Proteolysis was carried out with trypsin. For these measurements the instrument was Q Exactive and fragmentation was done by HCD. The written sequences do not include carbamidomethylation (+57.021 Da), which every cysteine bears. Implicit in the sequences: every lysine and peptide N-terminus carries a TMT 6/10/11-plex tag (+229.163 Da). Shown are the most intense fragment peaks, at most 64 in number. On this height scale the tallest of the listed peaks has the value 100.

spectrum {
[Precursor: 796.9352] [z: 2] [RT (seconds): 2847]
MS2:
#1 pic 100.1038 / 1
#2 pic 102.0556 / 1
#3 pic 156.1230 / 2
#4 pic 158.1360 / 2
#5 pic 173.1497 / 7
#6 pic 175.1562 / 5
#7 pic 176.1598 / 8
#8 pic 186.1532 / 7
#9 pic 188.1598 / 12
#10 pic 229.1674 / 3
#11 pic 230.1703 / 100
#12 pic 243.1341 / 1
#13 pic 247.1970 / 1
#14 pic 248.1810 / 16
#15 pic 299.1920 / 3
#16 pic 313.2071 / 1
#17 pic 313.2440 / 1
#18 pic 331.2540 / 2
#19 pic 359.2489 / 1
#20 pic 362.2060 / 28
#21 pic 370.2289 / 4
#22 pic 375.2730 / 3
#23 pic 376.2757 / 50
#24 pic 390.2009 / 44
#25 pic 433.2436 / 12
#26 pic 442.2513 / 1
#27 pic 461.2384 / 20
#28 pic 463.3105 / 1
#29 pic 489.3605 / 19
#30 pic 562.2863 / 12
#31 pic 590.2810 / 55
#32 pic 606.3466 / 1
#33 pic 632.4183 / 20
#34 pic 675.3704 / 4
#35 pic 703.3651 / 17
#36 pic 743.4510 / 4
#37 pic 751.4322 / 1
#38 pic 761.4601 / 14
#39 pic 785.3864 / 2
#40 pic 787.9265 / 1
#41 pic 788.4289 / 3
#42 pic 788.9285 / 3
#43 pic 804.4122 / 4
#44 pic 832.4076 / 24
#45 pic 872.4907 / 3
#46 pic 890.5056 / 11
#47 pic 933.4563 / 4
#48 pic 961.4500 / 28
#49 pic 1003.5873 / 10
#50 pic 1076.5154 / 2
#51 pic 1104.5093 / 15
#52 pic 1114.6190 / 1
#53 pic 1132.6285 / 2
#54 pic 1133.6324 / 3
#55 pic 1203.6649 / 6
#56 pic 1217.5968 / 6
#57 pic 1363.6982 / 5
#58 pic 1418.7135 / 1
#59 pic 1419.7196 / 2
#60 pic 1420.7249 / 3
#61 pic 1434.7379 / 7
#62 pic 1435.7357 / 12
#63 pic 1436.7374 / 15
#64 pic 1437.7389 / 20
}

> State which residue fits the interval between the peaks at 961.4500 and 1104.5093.
The two peaks differ by 143.0593; this matches glutamate (E) with methylation, residue mass 143.0582.

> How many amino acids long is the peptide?
9 residues in total.

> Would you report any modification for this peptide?
Yes; methylation on E7.

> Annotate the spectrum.
376.2757 [y1+] | 489.3605 [y2+] | 632.4183 [y3+] | 761.4601 [y4+] | 890.5056 [y5+] | 1003.5873 [y6+] | 1132.6285 [y7+] | 1203.6649 [y8+] | 390.2009 [b1+] | 461.2384 [b2+] | 590.2810 [b3+] | 703.3651 [b4+] | 832.4076 [b5+] | 961.4500 [b6+] | 1104.5093 [b7+] | 1217.5968 [b8+] | 359.2489 [y1-NH3+] | 743.4510 [y4-H2O+] | 872.4907 [y5-H2O+] | 1114.6190 [y7-H2O+] | 362.2060 [a1+] | 433.2436 [a2+] | 562.2863 [a3+] | 675.3704 [a4+] | 804.4122 [a5+] | 933.4563 [a6+] | 1076.5154 [a7+] | 787.9265 [parent-H2O++] | 243.1341 [internal EL] | 102.0556 [immonium E] | 230.1703 [cleaved tag] | 1133.6324 [y7+ M+1]

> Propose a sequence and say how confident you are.
CAELEEE[+14.0157]LK
Match probability: 90%

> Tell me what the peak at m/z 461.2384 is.
The peak at m/z 461.2384 comes from b2+, that is, the first 2 residues (CA), charge 1+.

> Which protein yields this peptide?
Tropomyosin alpha-1 chain (Tpm1, P58771), residues 190 to 198.

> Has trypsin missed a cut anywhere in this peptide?
None were missed.

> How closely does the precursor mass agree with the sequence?
The error is +1.6 ppm, given a calculated m/z of 796.9339.